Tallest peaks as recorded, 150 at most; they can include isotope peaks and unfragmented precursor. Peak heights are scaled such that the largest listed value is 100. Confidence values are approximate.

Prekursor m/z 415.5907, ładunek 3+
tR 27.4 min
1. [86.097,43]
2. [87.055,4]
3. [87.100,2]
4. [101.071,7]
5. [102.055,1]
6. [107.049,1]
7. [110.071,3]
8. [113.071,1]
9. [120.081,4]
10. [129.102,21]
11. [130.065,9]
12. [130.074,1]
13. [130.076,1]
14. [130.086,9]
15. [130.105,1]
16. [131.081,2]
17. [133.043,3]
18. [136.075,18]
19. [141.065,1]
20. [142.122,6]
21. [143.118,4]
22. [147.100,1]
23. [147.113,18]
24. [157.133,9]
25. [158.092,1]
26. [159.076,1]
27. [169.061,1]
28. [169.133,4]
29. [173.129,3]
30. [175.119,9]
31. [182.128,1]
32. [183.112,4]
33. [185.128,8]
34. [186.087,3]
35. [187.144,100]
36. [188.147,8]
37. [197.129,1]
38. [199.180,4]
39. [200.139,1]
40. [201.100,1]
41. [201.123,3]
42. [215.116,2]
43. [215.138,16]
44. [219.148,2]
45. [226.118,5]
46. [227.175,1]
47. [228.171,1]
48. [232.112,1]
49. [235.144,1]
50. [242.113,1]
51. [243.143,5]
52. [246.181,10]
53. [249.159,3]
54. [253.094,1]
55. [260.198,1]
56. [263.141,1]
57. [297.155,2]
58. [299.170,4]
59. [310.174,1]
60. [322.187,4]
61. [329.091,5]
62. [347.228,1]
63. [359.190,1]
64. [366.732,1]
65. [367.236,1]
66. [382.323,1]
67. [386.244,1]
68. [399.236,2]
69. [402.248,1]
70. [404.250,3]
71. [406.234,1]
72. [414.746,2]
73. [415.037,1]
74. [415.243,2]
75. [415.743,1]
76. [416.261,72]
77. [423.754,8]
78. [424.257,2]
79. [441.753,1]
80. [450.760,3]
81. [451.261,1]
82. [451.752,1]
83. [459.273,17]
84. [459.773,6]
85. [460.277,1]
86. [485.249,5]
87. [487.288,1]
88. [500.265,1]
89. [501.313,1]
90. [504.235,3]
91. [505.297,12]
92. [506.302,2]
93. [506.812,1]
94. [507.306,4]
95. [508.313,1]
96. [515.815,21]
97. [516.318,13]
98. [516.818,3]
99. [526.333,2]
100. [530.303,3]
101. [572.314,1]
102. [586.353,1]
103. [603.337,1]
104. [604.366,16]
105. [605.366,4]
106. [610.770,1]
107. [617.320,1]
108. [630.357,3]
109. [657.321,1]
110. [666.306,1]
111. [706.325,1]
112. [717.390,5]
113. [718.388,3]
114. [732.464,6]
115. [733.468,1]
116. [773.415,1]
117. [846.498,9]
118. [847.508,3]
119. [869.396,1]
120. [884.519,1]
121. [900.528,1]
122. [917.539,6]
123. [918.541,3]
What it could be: {"TIIANKVTGTVK": "99%"}
Formula: C55H101N15O17 | Calculated monoisotopic mass: 1243.7500 Da | Share of listed intensity explained: 65% | Bonds covered: 10 of 11 | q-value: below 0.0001 | Observed mass: 1243.750 Da | Residues the ladder does not order: T1-I2
Peak labels:
86.097 imm. L/I
87.055 imm. N
87.100 imm. L/I isotope
129.102 y(1)-H2O
130.086 y(1)-NH3
131.081 internal-TG-CO
141.065 internal-TG-H2O
147.113 y(1)
157.133 internal-IA-CO
158.092 internal-AN-CO
159.076 internal-TG
173.129 internal-VT-CO
183.112 internal-VT-H2O
185.128 internal-IA
186.087 internal-AN
187.144 a(2)
188.147 a(2) isotope
197.129 b(2)-H2O
199.180 internal-II-CO
201.123 internal-VT
215.138 b(2)
227.175 internal-II
228.171 y(2)-H2O
243.143 internal-NK
246.181 y(2)
299.170 internal-IAN
347.228 y(3)
359.190 internal-VTGT
366.732 y(7)++
367.236 y(7)++ isotope
404.250 y(4)
423.754 y(8)++
424.257 y(8)++ isotope
450.760 y(9)-NH3++
451.261 y(9)-NH3++ isotope
459.273 y(9)++
459.773 y(9)++ isotope
460.277 y(9)++ 2nd isotope
487.288 y(5)-H2O
505.297 y(5)
506.302 y(5) isotope
506.812 y(10)-H2O++
507.306 y(10)-NH3++
515.815 y(10)++
516.318 y(10)++ isotope
516.818 y(10)++ 2nd isotope
586.353 y(6)-H2O
604.366 y(6)
605.366 y(6) isotope
732.464 y(7)
733.468 y(7) isotope
846.498 y(8)
847.508 y(8) isotope
917.539 y(9)
918.541 y(9) isotope

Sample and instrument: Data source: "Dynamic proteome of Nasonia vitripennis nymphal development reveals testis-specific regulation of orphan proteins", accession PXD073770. In terms of species, the sample is from Nasonia vitripennis. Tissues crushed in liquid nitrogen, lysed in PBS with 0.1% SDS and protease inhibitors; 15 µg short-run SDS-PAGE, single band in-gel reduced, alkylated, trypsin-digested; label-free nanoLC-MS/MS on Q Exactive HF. Digestion: trypsin. For these measurements the instrument was Q Exactive HF.